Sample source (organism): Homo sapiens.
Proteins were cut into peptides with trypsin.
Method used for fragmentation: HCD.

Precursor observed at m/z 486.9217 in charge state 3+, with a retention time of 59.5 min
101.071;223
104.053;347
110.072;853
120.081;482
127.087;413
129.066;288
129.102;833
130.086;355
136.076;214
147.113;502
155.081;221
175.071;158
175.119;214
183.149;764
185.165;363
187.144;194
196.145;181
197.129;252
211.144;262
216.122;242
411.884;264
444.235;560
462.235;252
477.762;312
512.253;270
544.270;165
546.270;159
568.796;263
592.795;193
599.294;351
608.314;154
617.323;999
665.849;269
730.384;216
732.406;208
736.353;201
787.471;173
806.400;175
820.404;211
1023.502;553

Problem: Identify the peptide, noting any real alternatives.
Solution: AGPPLSSLHHWEK [confident, 99%]

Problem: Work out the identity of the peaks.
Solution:
y10++	617.323
immonium H	110.072
y1-H2O+	129.102
PL-CO internal	183.149
y11+++	444.235
y8+	1023.502
y1+	147.113
GP-CO internal	127.087
y1-NH3+	130.086
y4+	599.294
b2+	129.066
y8++	512.253
y11++	665.849
y10+++	411.884
y9++	568.796
PL internal	211.144
y3+	462.235
a2+	101.071
GP internal	155.081
y5+	736.353
SS internal	175.071
y10-H2O++	608.314